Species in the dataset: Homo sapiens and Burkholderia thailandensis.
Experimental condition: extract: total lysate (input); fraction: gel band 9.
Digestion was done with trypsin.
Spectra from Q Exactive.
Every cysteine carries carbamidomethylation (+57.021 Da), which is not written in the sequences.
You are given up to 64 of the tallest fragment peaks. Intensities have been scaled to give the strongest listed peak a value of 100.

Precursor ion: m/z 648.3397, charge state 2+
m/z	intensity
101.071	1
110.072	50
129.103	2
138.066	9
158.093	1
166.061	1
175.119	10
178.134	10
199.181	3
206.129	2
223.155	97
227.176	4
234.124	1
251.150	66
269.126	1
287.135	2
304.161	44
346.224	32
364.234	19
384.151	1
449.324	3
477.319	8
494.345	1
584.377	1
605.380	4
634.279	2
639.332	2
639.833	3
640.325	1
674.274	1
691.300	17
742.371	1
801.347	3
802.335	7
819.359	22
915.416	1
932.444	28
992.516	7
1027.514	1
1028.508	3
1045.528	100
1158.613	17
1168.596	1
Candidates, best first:
- HILIQGNTDER 99%
Mods: none; Molecular formula: C54H90N18O19; Calculated monoisotopic mass: 1294.6630 Da; Bonds covered: 8 of 10; Measured neutral mass: 1294.665 Da
Peak labels:
ion	m/z
y1	175.119
y2	304.161
y5	634.279
y6	691.300
y7	819.359
y8	932.444
y9	1045.528
y10	1158.613
b2	251.150
b3	364.234
b4	477.319
b5	605.380
b9	992.516
y1-NH3	158.093
y2-NH3	287.135
y6-NH3	674.274
y7-H2O	801.347
y7-NH3	802.335
y8-NH3	915.416
y9-H2O	1027.514
y9-NH3	1028.508
b3-H2O	346.224
a2	223.155
a4	449.324
precursor-H2O++	639.332
internal IL-CO	199.181
internal IL	227.176
Imm-Q	101.071
Imm-H	110.072